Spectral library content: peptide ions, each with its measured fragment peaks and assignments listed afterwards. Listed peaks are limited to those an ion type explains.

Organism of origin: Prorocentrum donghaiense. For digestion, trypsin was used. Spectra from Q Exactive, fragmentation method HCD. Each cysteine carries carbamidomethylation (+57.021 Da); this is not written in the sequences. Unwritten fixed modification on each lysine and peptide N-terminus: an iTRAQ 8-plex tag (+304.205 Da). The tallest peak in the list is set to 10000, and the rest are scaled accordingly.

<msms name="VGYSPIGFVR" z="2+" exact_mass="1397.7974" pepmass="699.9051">
<ions>
<p mz="136.0757" ab="2008" ion="imm. Y"/>
<p mz="158.0924" ab="1585" ion="y1-NH3"/>
<p mz="175.1186" ab="9645" ion="y1"/>
<p mz="257.1611" ab="1401" ion="y2-NH3"/>
<p mz="305.2099" ab="3149" ion="whole tag"/>
<p mz="376.2838" ab="1554" ion="a1"/>
<p mz="404.2768" ab="5889" ion="b1"/>
<p mz="415.2346" ab="1460" ion="internal PIGF"/>
<p mz="461.3023" ab="1822" ion="b2"/>
<p mz="478.2767" ab="1409" ion="y4"/>
<p mz="596.3656" ab="673" ion="a3"/>
<p mz="624.3641" ab="1429" ion="b3"/>
<p mz="671.3857" ab="1356" ion="y6-NH3"/>
<p mz="688.4146" ab="2119" ion="y6"/>
<p mz="711.3938" ab="1839" ion="b4"/>
<p mz="775.4468" ab="1818" ion="y7"/>
<p mz="938.5081" ab="1708" ion="y8"/>
<p mz="995.5322" ab="10000" ion="y9"/>
</ions>
</msms>
Probability correct: 99%

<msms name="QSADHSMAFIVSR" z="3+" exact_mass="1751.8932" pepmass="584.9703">
<ions>
<p mz="104.0528" ab="688" ion="imm. M"/>
<p mz="110.0712" ab="10000" ion="imm. H"/>
<p mz="112.0869" ab="598" ion="imm. R-NH3"/>
<p mz="175.1183" ab="3091" ion="y1"/>
<p mz="225.0976" ab="684" ion="internal HS"/>
<p mz="305.2087" ab="1088" ion="whole tag"/>
<p mz="422.2133" ab="880" ion="b5++"/>
<p mz="433.2670" ab="942" ion="b1"/>
<p mz="456.7216" ab="917" ion="b6-H2O++"/>
<p mz="465.7278" ab="1035" ion="b6++"/>
<p mz="621.3654" ab="762" ion="y5"/>
<p mz="692.4058" ab="1421" ion="y6"/>
<p mz="706.3617" ab="2495" ion="b4"/>
<p mz="823.4468" ab="1498" ion="y7"/>
<p mz="910.4738" ab="1248" ion="y8"/>
</ions>
</msms>
Probability correct: 99%

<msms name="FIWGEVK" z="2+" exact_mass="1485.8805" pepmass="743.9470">
<ions>
<p mz="102.0555" ab="613" ion="imm. E"/>
<p mz="159.0917" ab="812" ion="imm. W"/>
<p mz="305.2100" ab="4103" ion="whole tag"/>
<p mz="424.2859" ab="2416" ion="a1"/>
<p mz="451.3202" ab="3509" ion="y1"/>
<p mz="452.2776" ab="10000" ion="b1"/>
<p mz="537.3693" ab="784" ion="a2"/>
<p mz="550.3834" ab="1637" ion="y2"/>
<p mz="565.3615" ab="3630" ion="b2"/>
<p mz="736.4478" ab="2087" ion="y4"/>
<p mz="922.5255" ab="2406" ion="y5"/>
<p mz="937.5054" ab="1784" ion="b5"/>
<p mz="1035.6134" ab="701" ion="y6"/>
</ions>
</msms>
Probability correct: 99%